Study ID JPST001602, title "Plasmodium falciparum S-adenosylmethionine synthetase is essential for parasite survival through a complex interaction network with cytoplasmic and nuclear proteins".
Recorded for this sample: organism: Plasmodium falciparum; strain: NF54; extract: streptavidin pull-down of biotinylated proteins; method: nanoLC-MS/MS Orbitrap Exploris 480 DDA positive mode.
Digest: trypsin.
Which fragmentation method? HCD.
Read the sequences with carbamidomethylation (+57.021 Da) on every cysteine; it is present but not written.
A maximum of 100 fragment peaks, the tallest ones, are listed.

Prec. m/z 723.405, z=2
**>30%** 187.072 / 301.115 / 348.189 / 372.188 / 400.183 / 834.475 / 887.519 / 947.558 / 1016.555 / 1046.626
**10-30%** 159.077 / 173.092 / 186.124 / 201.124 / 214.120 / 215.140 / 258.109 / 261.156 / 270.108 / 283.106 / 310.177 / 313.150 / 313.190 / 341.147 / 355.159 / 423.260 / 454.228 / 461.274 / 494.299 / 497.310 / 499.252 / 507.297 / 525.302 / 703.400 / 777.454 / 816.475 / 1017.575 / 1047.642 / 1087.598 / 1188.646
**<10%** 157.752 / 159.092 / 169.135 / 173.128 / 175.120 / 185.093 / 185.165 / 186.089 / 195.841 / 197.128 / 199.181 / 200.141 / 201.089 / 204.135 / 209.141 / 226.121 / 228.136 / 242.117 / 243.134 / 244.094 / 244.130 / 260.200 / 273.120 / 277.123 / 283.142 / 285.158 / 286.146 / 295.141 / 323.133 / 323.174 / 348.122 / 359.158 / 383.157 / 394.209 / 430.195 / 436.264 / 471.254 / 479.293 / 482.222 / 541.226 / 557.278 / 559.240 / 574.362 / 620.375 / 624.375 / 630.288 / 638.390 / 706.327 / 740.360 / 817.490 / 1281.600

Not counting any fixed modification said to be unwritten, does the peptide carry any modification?
The answer is no.

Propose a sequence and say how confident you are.
DANVVIGPSVAIYK
Posterior probability: 99%
Other possibilities: none

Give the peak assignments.
  159.08 a2
  185.09 internal PS
  186.09 internal AN
  186.12 internal NV-CO
  187.07 b2
  214.12 internal NV
  273.12 a3
  283.11 b3-H2O
  285.16 internal ANV
  301.12 b3
  310.18 y2
  313.19 internal NVV
  372.19 a4
  383.16 b4-NH3
  400.18 b4
  423.26 y3
  471.25 a5
  482.22 b5-NH3
  494.30 y4
  499.25 b5
  777.45 y7
  834.48 y8
  947.56 y9
  1046.63 y10
Likely co-fragmented peptide: ADATAEAIEIISNK (2+), giving b3 258.11, y2 261.16, y3 348.19, b4 359.16, b5 430.20, y4 461.27, b6 559.24, y6 703.40, y8 887.52, y10 1087.60, y11 1188.65